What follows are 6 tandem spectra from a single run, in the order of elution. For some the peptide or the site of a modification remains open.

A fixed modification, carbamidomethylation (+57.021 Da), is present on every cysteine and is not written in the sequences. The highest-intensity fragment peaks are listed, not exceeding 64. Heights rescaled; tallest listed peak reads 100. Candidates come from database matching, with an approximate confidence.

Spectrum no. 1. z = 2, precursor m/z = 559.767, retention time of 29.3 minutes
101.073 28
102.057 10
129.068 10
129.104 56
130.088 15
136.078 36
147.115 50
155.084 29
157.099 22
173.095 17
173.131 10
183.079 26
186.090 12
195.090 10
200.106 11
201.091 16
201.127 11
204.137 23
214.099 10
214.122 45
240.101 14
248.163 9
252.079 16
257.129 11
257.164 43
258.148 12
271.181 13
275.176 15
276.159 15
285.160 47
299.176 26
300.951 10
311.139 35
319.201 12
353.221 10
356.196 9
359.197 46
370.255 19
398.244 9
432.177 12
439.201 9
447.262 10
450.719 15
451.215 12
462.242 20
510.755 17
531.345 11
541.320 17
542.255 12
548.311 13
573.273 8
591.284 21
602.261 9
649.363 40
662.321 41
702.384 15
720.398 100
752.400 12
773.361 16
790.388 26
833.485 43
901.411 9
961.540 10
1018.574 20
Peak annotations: 101.073 imm. Q, 102.057 a1, 129.104 y1-18, 130.088 y1-17, 147.115 y1, 173.095 a2, 183.079 b2-18, 201.091 b2, 258.148 y2-18, 276.159 y2, 311.139 b3-18, 439.201 b4-18, 450.719 y7-18(2+), 451.215 y7-17(2+), 462.242 y3, 573.273 y4-18, 591.284 y4, 662.321 y5, 773.361 y6-17, 790.388 y6, 901.411 y7-17
Interpretation: EAQQAEWEK - 99%

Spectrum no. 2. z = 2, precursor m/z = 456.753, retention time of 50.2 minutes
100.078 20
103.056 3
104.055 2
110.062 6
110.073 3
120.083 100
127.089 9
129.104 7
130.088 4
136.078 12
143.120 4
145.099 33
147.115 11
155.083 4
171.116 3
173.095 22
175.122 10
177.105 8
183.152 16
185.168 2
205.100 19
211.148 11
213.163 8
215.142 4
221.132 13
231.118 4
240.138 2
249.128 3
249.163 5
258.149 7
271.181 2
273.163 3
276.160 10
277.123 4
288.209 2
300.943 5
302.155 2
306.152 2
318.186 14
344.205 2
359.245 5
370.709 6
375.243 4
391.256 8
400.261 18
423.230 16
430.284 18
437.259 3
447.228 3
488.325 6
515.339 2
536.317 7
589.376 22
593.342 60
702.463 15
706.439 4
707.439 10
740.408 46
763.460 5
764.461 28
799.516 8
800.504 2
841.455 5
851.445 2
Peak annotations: 120.083 imm. F, 129.104 y1-18, 130.088 y1-17, 145.099 a2, 147.115 y1, 155.083 b2-18, 173.095 b2, 258.149 y2-18, 276.160 y2, 302.155 b3-18, 306.152 int TFG, 318.186 int FGL, 370.709 y6(2+), 423.230 y3, 447.228 int GLFE, 536.317 y4, 593.342 y5, 740.408 y6, 841.455 y7
Interpretation: ATFGLFEK - 99%

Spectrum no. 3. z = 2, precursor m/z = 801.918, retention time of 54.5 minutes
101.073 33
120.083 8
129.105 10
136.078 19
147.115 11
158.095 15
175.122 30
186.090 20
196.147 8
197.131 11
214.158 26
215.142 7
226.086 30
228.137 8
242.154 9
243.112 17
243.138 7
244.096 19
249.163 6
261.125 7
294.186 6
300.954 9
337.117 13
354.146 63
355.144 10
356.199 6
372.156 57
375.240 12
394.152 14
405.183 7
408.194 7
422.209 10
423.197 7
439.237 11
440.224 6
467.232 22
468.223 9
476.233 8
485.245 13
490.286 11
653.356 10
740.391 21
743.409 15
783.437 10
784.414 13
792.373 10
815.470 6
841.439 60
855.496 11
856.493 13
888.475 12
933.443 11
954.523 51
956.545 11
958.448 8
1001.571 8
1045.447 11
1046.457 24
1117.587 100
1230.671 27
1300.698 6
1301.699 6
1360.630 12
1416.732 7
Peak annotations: 101.073 imm. Q, 136.078 imm. Y, 158.095 y1-17, 175.122 y1, 197.131 int IT-18, 214.158 int QI-28, 215.142 int IT, 226.086 b2-18, 242.154 int QI, 243.112 int NQ, 244.096 b2, 354.146 b3-18, 356.199 int NQI, 372.156 b3, 423.197 int TSYA, 467.232 b4-18, 468.223 b4-17, 485.245 b4, 490.286 y4, 653.356 y5, 740.391 y6, 841.439 y7, 954.523 y8, 1117.587 y9, 1230.671 y10
Interpretation: ENQIYITSYAMLR as its M+1 isotope - 99%

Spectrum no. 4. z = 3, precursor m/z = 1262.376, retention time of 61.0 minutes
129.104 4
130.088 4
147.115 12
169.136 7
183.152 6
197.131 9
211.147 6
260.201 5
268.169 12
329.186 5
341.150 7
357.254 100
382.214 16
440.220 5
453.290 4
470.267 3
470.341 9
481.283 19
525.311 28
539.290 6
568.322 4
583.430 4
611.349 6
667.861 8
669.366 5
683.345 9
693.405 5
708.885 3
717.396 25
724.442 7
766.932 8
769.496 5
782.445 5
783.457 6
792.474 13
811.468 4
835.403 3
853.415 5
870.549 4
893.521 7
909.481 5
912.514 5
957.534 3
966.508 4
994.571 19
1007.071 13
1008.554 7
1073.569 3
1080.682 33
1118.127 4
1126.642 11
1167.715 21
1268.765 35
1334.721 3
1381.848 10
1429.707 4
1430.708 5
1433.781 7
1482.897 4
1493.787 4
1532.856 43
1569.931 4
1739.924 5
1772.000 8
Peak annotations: 129.104 y1-18, 130.088 y1-17, 147.115 y1, 169.136 int PV-28, 183.152 int PL-28, 197.131 int PV, 211.147 int PL, 260.201 y2, 268.169 int VPA, 329.186 b3, 341.150 int PEN, 357.254 y3, 382.214 int PVAN, 440.220 int PENV, 470.267 int PAVTT, 470.341 y4, 481.283 int PVANV, 525.311 b5, 539.290 int PENVV, 583.430 y5, 611.349 int PLTGEL, 667.861 b13(2+), 693.405 b7, 708.885 b14-17(2+), 717.396 b14(2+), 766.932 b15(2+), 769.496 y7, 792.474 b8, 870.549 y8, 893.521 b9, 957.534 b19(2+), 994.571 b10, 1007.071 b20(2+), 1080.682 y10, 1118.127 y22-17(2+), 1126.642 y22(2+), 1167.715 y11, 1268.765 y12, 1334.721 b13, 1381.848 y13, 1433.781 b14, 1482.897 y14, 1532.856 b15, 1569.931 y15, 1772.000 y17
Interpretation: KAEPVPAVTTPENVVPVANVSDSTITSPLTGELIPLK as its M+1 isotope - 99%

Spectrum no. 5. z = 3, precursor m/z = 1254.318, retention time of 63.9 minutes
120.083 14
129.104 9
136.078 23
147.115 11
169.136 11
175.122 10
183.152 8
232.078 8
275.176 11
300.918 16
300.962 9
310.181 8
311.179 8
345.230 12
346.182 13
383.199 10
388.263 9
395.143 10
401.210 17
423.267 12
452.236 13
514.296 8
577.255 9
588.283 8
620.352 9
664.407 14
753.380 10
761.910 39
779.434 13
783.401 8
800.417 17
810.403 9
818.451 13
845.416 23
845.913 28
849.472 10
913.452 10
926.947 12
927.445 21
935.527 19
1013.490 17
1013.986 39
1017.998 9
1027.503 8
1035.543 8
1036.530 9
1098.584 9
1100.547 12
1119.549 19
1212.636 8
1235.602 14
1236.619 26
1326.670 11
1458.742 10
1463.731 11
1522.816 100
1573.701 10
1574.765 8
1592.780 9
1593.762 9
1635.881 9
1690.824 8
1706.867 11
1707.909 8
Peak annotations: 120.083 imm. F, 129.104 y1-18, 136.078 imm. Y, 147.115 y1, 232.078 int CA, 310.181 y2, 346.182 b3-18, 395.143 int CAY, 423.267 y3, 588.283 int PVNNY, 664.407 y6, 753.380 b6, 761.910 y14(2+), 779.434 y7, 818.451 y15(2+), 845.416 b14(2+), 845.913 b14(2+) iso1, 926.947 b15(2+), 927.445 b15(2+) iso1, 935.527 y9, 1017.998 b17-18(2+), 1035.543 y19(2+), 1098.584 y10, 1119.549 b9, 1212.636 y11, 1326.670 y12, 1458.742 b12, 1522.816 y14, 1574.765 b28-18(2+), 1635.881 y15
Interpretation: YSLFEITHQPELCAYVTALPVNNYGVDAAVLYK as its M+2 isotope - 99%
Protein: Uroporphyrinogen decarboxylase (hemE, A0A1D2LR59)

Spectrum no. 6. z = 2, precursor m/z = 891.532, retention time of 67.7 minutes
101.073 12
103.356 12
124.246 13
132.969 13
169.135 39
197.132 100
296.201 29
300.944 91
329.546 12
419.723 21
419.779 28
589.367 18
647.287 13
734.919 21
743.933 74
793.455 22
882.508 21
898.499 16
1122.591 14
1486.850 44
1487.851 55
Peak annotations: none made
Interpretation: unknown

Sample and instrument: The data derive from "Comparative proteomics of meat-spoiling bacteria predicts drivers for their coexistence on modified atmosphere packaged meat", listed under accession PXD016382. Sample conditions: material: bacterial cells; medium: meat simulation medium; time: exponential growth phase. The peptides result from digestion with trypsin. Acquired on Q Exactive HF-X with HCD.